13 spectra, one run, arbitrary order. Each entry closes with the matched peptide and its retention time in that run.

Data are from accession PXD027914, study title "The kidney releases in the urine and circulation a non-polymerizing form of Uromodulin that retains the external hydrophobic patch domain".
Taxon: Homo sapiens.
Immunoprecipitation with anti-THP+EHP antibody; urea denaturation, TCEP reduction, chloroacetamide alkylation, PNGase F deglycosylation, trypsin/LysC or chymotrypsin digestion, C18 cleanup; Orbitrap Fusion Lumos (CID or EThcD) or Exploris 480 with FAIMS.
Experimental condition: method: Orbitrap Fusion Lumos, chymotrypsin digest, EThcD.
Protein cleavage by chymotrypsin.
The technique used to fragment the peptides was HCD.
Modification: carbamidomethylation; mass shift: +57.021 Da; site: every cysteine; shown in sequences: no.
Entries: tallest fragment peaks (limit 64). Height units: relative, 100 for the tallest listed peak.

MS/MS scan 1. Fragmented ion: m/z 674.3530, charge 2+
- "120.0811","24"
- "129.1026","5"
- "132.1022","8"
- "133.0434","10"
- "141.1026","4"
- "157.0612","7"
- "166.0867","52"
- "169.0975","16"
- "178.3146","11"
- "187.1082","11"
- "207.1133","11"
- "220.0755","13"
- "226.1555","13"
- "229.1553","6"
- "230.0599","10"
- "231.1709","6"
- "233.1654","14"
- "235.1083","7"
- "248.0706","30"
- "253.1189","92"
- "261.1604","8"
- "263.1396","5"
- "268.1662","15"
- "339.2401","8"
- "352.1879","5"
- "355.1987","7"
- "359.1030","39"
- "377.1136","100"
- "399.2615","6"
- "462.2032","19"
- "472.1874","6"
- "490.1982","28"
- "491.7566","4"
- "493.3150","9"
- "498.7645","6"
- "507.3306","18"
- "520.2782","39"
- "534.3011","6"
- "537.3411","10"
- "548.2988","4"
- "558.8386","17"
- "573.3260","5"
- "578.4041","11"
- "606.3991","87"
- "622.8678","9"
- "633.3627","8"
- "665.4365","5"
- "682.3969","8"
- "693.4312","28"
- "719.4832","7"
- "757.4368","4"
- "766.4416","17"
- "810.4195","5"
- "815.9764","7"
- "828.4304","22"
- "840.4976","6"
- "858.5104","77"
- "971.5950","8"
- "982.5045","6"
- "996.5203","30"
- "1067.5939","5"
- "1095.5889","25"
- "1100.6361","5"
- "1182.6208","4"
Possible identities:
#1 CSEIPKLPAVSF | confident
Fragment assignments: immonium F 120.0811, a1 133.0434, internal PA-28 141.1026, y1 166.0867, internal PA 169.0975, internal VS 187.1082, a2 220.0755, internal PK 226.1555, b2-18 230.0599, y2-18 235.1083, b2 248.0706, y2 253.1189, internal PAV 268.1662, internal IPK 339.2401, y3 352.1879, internal PAVS 355.1987, b3-18 359.1030, b3 377.1136, a4 462.2032, b4-18 472.1874, b4 490.1982, b9(2+) 498.7645, internal PKLPA 507.3306, y5 520.2782, b10(2+) 548.2988, internal PKLPAV 606.3991, y6 633.3627, b7-18 810.4195, b7 828.4304, y8-18 840.4976, y8 858.5104, y9 971.5950, b9 996.5203, a10 1067.5939, b10 1095.5889, y10 1100.6361, b11 1182.6208
Retention time: 104.4 min

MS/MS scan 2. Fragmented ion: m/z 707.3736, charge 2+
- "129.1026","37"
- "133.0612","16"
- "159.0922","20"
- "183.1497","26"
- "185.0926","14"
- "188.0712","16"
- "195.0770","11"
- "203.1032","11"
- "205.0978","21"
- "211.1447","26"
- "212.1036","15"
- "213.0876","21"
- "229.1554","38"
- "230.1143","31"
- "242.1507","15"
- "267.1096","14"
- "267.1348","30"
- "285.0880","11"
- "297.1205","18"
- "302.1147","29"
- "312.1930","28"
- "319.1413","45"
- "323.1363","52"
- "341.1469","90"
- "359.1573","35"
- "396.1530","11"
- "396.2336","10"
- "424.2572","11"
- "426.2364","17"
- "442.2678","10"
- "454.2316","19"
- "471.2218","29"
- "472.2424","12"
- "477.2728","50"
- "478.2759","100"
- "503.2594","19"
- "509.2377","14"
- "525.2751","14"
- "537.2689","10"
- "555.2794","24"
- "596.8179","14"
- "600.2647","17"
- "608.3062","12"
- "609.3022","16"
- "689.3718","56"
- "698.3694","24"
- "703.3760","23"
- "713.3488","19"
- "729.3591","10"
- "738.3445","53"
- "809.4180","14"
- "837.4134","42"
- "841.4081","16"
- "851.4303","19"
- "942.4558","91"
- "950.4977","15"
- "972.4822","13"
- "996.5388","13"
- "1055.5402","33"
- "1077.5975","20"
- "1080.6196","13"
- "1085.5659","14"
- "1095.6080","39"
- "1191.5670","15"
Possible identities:
#1 EAKLDKPDVVNW | confident
Fragment assignments: immonium W 159.0922, y1 205.0978, y2-17 302.1147, y2 319.1413, b4-18 424.2572, b4 442.2678, b11-17(2+) 596.8179, p-18(2+) 698.3694, y6 729.3591, y8 972.4822, b9 996.5388, b10-18 1077.5975, y9 1085.5659, b10 1095.6080
Retention time: 55.8 min

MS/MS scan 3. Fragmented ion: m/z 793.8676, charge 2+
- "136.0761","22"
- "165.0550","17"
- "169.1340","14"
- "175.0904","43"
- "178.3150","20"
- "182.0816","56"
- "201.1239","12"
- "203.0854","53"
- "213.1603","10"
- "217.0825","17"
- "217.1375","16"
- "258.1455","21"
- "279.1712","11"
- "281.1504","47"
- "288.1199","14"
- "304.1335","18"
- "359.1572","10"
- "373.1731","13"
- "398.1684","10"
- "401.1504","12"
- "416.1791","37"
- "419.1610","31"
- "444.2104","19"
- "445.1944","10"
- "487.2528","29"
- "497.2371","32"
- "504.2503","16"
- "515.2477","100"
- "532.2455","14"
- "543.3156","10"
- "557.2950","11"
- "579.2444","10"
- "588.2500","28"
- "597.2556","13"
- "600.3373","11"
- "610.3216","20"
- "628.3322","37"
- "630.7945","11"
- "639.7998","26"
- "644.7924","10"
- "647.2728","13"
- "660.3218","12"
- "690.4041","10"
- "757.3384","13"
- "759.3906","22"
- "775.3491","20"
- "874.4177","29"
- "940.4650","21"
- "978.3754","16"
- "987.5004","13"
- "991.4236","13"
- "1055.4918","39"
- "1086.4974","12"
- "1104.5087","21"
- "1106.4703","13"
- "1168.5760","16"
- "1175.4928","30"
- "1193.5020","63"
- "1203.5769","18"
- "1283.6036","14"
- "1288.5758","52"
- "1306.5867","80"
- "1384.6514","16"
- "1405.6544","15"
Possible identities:
#1 MATDLDSEDKSLVY | confident
Fragment assignments: immonium Y 136.0761, a2 175.0904, y1 182.0816, internal SL 201.1239, b2 203.0854, internal LV 213.1603, internal TD 217.0825, y2 281.1504, internal ATD 288.1199, b3 304.1335, internal EDK 373.1731, b4-18 401.1504, b4 419.1610, internal TDLD 445.1944, a5 504.2503, b5 532.2455, b11-18(2+) 588.2500, b11(2+) 597.2556, b12-18(2+) 644.7924, b6 647.2728, y8 940.4650, b9 978.3754, y9 1055.4918, b10 1106.4703, y10 1168.5760, b11-18 1175.4928, b11 1193.5020, y11 1283.6036, b12-18 1288.5758, b12 1306.5867, y12 1384.6514, b13 1405.6544
Retention time: 71.5 min

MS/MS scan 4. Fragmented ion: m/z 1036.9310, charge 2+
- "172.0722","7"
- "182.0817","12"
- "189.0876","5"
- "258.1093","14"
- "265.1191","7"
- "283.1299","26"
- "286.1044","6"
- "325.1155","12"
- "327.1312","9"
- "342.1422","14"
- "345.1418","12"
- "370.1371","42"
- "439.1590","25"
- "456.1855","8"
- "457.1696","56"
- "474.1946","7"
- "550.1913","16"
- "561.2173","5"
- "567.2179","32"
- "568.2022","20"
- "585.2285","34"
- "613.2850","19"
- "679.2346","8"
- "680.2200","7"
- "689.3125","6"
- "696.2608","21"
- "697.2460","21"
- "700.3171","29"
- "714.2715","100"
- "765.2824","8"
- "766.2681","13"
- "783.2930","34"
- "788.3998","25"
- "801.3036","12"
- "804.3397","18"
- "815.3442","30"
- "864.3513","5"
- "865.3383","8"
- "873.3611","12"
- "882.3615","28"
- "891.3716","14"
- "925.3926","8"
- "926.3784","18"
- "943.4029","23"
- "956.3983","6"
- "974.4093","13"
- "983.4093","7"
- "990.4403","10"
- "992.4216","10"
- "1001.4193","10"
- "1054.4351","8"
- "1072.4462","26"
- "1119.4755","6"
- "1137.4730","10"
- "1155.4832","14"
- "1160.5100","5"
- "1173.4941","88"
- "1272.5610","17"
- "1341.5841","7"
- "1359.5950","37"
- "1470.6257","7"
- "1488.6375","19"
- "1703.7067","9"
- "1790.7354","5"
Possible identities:
#1 [Gln->pyro-Glu]-QSGNSQESVTEQDSKDSTY | confident
Fragment assignments: internal GN 172.0722, y1 182.0817, internal ST 189.0876, internal QE 258.1093, y2-18 265.1191, y2 283.1299, internal SQE-18 327.1312, a4 342.1422, internal SQE 345.1418, b4 370.1371, b5-18 439.1590, b5 457.1696, b6-18 567.2179, b6-17 568.2022, b6 585.2285, y5 613.2850, b7-18 696.2608, b7-17 697.2460, y6 700.3171, b7 714.2715, b8-18 783.2930, b8 801.3036, y7 815.3442, b9-18 882.3615, y8-18 925.3926, y8-17 926.3784, y8 943.4029, b10-18 983.4093, b10 1001.4193, y9-18 1054.4351, y9 1072.4462, y10-18 1155.4832, y10 1173.4941, y11 1272.5610, y12-18 1341.5841, y12 1359.5950, y13-18 1470.6257, y13 1488.6375, b16 1703.7067, b17 1790.7354
Retention time: 34.9 min

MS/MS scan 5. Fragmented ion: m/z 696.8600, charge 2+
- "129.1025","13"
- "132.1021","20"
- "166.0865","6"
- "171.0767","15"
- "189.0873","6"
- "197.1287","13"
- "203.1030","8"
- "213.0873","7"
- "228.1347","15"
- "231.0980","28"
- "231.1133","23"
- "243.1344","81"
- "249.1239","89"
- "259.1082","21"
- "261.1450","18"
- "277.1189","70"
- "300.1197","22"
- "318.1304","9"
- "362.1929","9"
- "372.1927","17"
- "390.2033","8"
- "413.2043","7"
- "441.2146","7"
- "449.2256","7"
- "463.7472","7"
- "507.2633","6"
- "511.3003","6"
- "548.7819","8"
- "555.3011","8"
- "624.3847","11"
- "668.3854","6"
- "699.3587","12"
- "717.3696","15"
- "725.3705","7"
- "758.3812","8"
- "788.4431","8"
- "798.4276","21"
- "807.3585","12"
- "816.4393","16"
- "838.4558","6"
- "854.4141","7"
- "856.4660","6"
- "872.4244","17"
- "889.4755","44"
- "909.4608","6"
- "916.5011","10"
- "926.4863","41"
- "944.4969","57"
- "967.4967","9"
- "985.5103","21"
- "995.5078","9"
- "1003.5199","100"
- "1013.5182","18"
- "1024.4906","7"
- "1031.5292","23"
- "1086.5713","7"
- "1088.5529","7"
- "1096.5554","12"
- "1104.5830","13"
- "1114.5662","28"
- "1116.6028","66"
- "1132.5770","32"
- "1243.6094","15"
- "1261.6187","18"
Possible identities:
#1 EFLNGRVQSTEL | confident
Fragment assignments: y1 132.1021, internal ST-18 171.0767, internal ST 189.0873, internal TE-28 203.1030, internal TE-18 213.0873, internal LN 228.1347, internal TE 231.0980, y2-18 243.1344, a2 249.1239, b2-18 259.1082, y2 261.1450, b2 277.1189, internal STE-18 300.1197, internal STE 318.1304, y3 362.1929, b3-18 372.1927, b3 390.2033, y4 449.2256, b8-18(2+) 463.7472, b9-18(2+) 507.2633, b6-18 699.3587, b6 717.3696, a7 788.4431, b7-18 798.4276, b7 816.4393, y8 889.4755, a8 916.5011, b8-18 926.4863, b8 944.4969, y9-18 985.5103, y9 1003.5199, b9-18 1013.5182, b9 1031.5292, a10 1104.5830, b10-18 1114.5662, y10 1116.6028, b10 1132.5770, b11-18 1243.6094, b11 1261.6187
Retention time: 62.6 min

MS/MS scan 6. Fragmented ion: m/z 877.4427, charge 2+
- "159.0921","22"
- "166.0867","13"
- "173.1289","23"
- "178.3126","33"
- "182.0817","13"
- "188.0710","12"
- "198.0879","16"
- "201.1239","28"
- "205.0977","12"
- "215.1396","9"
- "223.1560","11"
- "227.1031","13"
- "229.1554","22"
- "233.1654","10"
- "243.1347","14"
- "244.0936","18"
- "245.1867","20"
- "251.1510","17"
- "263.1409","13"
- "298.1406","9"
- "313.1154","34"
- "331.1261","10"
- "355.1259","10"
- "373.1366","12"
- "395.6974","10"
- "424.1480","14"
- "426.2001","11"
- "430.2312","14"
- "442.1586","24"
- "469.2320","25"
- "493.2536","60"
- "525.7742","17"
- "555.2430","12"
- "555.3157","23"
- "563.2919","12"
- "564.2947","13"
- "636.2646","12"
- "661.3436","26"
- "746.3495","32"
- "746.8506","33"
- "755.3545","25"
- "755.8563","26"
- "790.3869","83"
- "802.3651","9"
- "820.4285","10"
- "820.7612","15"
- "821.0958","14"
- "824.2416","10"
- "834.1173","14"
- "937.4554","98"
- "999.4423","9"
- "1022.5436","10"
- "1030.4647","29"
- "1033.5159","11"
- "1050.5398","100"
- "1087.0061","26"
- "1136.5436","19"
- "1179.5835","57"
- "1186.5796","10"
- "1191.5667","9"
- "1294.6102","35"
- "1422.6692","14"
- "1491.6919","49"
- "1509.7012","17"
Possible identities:
#1 HINQPAEFIEDQSIL | confident
Fragment assignments: internal SI-28 173.1289, internal SI 201.1239, internal IE-28 215.1396, a2 223.1560, internal IE 243.1347, internal DQ 244.0936, y2 245.1867, b2 251.1510, internal PAE 298.1406, internal DQS-18 313.1154, internal DQS 331.1261, internal EDQ-18 355.1259, internal EDQ 373.1366, b7(2+) 395.6974, internal QPAE 426.2001, b8(2+) 469.2320, b4 493.2536, b9(2+) 525.7742, b6 661.3436, b13-18(2+) 746.3495, b13-18(2+) iso1 746.8506, b13(2+) 755.3545, b13(2+) iso1 755.8563, b7 790.3869, b8 937.4554, a9 1022.5436, b9-17 1033.5159, b9 1050.5398, b10 1179.5835, b11 1294.6102, b12 1422.6692, b13-18 1491.6919, b13 1509.7012
Retention time: 108.3 min

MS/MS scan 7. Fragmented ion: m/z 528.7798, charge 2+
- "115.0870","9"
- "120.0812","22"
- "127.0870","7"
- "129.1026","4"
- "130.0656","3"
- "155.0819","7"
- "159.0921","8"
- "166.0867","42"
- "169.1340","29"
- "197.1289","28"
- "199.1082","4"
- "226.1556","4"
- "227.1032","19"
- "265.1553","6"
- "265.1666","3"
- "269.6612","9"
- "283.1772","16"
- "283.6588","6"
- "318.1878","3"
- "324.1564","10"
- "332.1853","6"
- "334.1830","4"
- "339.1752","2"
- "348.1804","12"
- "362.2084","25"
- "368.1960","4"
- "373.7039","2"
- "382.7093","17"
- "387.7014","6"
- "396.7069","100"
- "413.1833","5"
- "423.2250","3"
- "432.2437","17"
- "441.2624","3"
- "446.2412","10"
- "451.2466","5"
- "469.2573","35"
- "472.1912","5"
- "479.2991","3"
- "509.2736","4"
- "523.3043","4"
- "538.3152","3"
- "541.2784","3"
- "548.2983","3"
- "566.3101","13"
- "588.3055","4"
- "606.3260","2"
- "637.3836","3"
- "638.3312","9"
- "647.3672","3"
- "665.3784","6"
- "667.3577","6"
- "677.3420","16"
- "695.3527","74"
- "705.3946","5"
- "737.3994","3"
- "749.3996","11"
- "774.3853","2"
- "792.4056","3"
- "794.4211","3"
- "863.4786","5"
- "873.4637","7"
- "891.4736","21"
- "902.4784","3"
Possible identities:
#1 GPKWPEPVF | confident
Fragment assignments: immonium F 120.0812, a2 127.0870, b2 155.0819, immonium W 159.0921, y1 166.0867, internal PV-28 169.1340, internal PV 197.1289, internal PE-28 199.1082, internal PK 226.1556, internal PE 227.1032, y2 265.1553, b3-18 265.1666, b3 283.1772, b5(2+) 283.6588, internal PEP 324.1564, b6-18(2+) 339.1752, b6(2+) 348.1804, y3 362.2084, b7-18(2+) 387.7014, b7(2+) 396.7069, internal WPE 413.1833, internal PEPV 423.2250, a4 441.2624, b8(2+) 446.2412, b4-18 451.2466, b4 469.2573, a5 538.3152, internal KWPE 541.2784, b5-18 548.2983, b5 566.3101, y5 588.3055, internal PKWPE 638.3312, a6 667.3577, b6-18 677.3420, b6 695.3527, y6 774.3853, b7 792.4056, a8 863.4786, b8-18 873.4637, b8 891.4736, y7 902.4784
Retention time: 83.5 min

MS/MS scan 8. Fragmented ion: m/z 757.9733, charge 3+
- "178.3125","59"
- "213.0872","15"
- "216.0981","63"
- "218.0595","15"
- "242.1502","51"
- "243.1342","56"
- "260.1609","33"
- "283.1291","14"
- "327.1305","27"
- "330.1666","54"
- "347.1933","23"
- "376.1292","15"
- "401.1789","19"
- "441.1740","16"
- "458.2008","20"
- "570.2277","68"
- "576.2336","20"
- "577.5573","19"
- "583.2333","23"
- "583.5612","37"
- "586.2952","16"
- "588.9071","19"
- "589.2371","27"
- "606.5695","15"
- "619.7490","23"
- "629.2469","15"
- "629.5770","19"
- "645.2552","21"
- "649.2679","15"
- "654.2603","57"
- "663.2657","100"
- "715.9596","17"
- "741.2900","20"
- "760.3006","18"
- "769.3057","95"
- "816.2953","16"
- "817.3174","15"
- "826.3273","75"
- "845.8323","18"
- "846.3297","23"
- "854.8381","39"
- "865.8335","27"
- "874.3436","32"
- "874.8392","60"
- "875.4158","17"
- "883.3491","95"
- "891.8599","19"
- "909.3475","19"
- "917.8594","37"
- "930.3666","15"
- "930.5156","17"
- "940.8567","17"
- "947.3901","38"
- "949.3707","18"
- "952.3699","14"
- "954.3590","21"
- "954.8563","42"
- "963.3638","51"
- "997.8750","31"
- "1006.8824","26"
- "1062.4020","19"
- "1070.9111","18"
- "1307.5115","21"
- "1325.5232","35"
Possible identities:
#1 ERDGKTCSGCSSPDNGGCSQL | confident
Fragment assignments: internal PD 213.0872, internal SQ 216.0981, internal GC 218.0595, y2-18 242.1502, y2-17 243.1342, y2 260.1609, internal PDN 327.1305, y3-17 330.1666, y3 347.1933, internal CSQ 376.1292, b3 401.1789, b4-17 441.1740, b4 458.2008, b10(2+) 576.2336, b5 586.2952, b11(2+) 619.7490, b12-18(2+) 654.2603, b12(2+) 663.2657, b14-18(2+) 760.3006, b14(2+) 769.3057, b15-18(2+) 817.3174, b15(2+) 826.3273, b16-18(2+) 845.8323, b16-17(2+) 846.3297, b16(2+) 854.8381, b17-18(2+) 874.3436, b17-17(2+) 874.8392, b17(2+) 883.3491, y9-17 930.3666, y9 947.3901, b18-18(2+) 954.3590, b18-17(2+) 954.8563, b18(2+) 963.3638, b19-18(2+) 997.8750, b19(2+) 1006.8824, b20-17(2+) 1062.4020, b20(2+) 1070.9111, b12-18 1307.5115, b12 1325.5232
Retention time: 12.4 min

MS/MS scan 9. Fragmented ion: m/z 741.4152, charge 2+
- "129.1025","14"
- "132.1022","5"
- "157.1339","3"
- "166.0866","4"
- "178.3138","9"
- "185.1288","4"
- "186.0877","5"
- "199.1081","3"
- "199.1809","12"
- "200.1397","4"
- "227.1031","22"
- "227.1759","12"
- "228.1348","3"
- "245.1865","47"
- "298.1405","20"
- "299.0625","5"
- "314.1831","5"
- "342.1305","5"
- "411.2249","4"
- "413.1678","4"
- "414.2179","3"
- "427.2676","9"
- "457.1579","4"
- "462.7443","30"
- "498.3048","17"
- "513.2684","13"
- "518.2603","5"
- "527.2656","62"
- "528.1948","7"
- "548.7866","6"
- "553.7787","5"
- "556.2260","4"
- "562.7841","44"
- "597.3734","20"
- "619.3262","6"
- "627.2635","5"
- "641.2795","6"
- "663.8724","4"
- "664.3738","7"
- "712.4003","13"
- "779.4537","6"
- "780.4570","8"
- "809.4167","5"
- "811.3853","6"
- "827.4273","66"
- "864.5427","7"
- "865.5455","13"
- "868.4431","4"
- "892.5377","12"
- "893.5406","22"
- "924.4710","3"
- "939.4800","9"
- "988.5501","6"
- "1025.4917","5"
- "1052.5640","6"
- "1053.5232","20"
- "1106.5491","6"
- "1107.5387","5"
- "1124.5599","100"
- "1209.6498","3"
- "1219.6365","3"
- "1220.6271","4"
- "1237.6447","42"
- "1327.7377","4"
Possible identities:
#1 NAKLAVDDPEAILL | confident
Fragment assignments: y1 132.1022, internal LA-28 157.1339, internal LA 185.1288, b2 186.0877, internal PE-28 199.1081, internal AK 200.1397, internal PE 227.1031, y2-18 227.1759, y2 245.1865, internal PEA 298.1405, b3 314.1831, internal DPE 342.1305, internal PEAI 411.2249, internal DPEA 413.1678, b8(2+) 414.2179, b4 427.2676, internal DDPE 457.1579, b9(2+) 462.7443, b5 498.3048, b10-18(2+) 518.2603, b10(2+) 527.2656, b11-18(2+) 553.7787, b11(2+) 562.7841, b6 597.3734, b12(2+) 619.3262, b7 712.4003, b8-18 809.4167, b8 827.4273, b10 1053.5232, b11-18 1106.5491, b11-17 1107.5387, b11 1124.5599, a12 1209.6498, b12-18 1219.6365, b12-17 1220.6271, b12 1237.6447
Retention time: 111.1 min

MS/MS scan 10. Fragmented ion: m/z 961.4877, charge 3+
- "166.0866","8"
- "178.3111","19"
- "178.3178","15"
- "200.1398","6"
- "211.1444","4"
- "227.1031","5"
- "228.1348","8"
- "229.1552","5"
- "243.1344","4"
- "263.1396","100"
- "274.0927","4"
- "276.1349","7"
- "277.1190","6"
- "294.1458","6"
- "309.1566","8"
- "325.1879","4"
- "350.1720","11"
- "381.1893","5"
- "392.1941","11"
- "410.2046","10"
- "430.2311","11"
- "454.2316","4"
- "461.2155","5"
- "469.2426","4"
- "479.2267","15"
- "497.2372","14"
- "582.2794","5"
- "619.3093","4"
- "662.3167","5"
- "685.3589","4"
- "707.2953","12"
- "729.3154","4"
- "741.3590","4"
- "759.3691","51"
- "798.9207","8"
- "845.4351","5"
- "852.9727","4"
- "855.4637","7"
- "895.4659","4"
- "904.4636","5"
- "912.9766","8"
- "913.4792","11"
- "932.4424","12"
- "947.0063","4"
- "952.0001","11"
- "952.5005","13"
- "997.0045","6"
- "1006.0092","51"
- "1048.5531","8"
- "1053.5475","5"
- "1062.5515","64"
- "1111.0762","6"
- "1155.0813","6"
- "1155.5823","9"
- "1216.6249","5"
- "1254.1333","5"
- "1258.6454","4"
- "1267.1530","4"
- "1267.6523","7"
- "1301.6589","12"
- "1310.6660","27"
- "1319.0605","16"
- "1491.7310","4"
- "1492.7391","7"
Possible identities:
#1 FCERNPKPQVINIIDADLPPNTSPF | confident
Fragment assignments: y1 166.0866, internal QV-28 200.1398, internal LP 211.1444, internal QV 228.1348, y2 263.1396, internal PPN 309.1566, internal PQV 325.1879, y3 350.1720, internal PPNT 410.2046, internal PPNTS 497.2372, y6 662.3167, b11(2+) 685.3589, b5 707.2953, y7-18 741.3590, y7 759.3691, b13(2+) 798.9207, b14(2+) 855.4637, b15-17(2+) 904.4636, b15(2+) 912.9766, b15(2+) iso1 913.4792, b7 932.4424, b17-18(2+) 997.0045, b17(2+) 1006.0092, b18-18(2+) 1053.5475, b18(2+) 1062.5515, b19(2+) 1111.0762, b21(2+) 1216.6249, b22-17(2+) 1258.6454, b22(2+) 1267.1530, b22(2+) iso1 1267.6523, b23-18(2+) 1301.6589, b23(2+) 1310.6660
Retention time: 130.1 min

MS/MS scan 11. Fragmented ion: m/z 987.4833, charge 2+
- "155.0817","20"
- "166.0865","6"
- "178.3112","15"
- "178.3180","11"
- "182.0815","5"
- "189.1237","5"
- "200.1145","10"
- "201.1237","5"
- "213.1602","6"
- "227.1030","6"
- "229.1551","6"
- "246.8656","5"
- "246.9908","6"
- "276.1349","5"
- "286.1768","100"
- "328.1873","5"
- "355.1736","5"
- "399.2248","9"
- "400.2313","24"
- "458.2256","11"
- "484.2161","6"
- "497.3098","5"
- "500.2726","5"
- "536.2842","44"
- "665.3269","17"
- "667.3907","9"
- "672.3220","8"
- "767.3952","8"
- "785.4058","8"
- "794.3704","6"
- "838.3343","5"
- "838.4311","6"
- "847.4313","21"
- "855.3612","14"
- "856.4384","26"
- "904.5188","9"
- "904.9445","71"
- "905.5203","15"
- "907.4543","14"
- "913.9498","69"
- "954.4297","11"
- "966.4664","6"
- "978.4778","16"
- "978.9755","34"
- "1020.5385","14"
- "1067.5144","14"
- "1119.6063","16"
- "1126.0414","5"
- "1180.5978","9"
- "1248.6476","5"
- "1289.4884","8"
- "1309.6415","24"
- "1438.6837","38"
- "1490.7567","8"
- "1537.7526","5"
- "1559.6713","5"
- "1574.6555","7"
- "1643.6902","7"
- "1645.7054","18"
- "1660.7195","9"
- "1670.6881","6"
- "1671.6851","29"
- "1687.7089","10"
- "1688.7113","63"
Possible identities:
#1 [Gln->pyro-Glu]-QSRENQEVILEEVRDF | confident
Fragment assignments: y1 166.0865, internal VI 213.1602, b3 355.1736, b4 484.2161, y4 536.2842, y5 665.3269, y6 794.3704, b7-17 838.3343, b14-18(2+) 838.4311, b14(2+) 847.4313, b7 855.3612, b15(2+) 904.9445, y7 907.4543, b8 954.4297, p-18(2+) 978.4778, p-17(2+) 978.9755, y8 1020.5385, b9 1067.5144, y9 1119.6063, b10 1180.5978, y10 1248.6476, b11 1309.6415, b12 1438.6837, y12 1490.7567, b13 1537.7526
Retention time: 113.6 min

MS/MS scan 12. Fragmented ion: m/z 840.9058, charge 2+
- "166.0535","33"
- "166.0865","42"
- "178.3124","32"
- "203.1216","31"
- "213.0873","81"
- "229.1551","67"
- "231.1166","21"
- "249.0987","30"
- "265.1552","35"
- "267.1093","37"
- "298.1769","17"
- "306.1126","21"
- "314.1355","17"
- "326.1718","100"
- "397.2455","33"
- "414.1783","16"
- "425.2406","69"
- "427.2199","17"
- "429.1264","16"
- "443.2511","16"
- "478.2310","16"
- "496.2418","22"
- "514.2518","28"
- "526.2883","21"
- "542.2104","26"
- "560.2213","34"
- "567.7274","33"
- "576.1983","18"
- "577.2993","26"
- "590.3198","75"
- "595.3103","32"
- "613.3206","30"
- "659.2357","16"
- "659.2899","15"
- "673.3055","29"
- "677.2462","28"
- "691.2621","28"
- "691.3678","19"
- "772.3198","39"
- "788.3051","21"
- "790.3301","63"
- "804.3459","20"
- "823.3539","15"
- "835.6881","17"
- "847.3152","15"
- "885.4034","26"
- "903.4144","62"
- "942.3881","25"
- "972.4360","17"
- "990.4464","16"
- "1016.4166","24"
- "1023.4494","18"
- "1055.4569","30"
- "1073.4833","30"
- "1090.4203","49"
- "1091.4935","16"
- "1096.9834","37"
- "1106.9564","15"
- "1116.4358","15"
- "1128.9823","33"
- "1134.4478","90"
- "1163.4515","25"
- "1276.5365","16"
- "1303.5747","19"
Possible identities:
#1 MVDDDTLISTPDLVF | confident
Fragment assignments: y1 166.0865, a2 203.1216, b2 231.1166, y2 265.1552, internal TPD 314.1355, internal PDL 326.1718, internal PDLV 425.2406, internal TPDL 427.2199, internal DTLI 443.2511, b5 576.1983, y5 590.3198, b6-18 659.2357, b6 677.2462, y6 691.3678, b7-18 772.3198, b7 790.3301, b8-18 885.4034, b8 903.4144, b9-18 972.4360, b9 990.4464, b10-18 1073.4833, b10 1091.4935, b12 1303.5747
Retention time: 158.6 min

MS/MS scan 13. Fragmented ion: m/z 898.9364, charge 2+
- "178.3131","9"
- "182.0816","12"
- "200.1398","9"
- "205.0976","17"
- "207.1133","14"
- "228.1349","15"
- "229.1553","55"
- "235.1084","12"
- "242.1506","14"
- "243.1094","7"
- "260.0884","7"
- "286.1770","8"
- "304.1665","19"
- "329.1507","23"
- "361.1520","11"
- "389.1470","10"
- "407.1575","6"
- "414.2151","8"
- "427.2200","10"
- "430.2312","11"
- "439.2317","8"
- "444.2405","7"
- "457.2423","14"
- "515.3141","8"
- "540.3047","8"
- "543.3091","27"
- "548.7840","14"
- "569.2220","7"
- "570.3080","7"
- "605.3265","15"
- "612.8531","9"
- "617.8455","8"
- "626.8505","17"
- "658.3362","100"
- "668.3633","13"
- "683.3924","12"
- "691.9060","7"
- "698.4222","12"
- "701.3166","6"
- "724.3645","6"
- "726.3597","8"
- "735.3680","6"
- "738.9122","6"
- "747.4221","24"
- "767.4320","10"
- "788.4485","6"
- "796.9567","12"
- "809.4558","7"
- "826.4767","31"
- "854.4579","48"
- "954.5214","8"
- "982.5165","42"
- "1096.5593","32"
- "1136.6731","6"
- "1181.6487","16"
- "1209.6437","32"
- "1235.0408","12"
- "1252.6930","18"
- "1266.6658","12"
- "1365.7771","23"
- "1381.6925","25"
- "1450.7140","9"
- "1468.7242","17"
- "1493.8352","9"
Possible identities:
#1 GRVMVDPVQNLGDSFY | confident
Fragment assignments: y1 182.0816, internal VQ-28 200.1398, internal SF-28 207.1133, internal VQ 228.1349, internal SF 235.1084, internal QN 243.1094, internal GDS 260.0884, y2 329.1507, internal GDSF 407.1575, internal PVQN 439.2317, b4 444.2405, a5 515.3141, b5 543.3091, b10(2+) 548.7840, b11(2+) 605.3265, b6 658.3362, y6 701.3166, b14-17(2+) 726.3597, b8 854.4579, a9 954.5214, b9 982.5165, b10 1096.5593, a11 1181.6487, b11 1209.6437, b12 1266.6658, b13 1381.6925, b14-18 1450.7140, b14 1468.7242
Probably mixed in: DNKVKIQPDTIIQVW/2 at m/z 899.00, with y1 205.0976, y2 304.1665, b4 457.2423, b6 698.4222, b7 826.4767, b11 1252.6930, b12 1365.7771, b13 1493.8352
Retention time: 110.3 min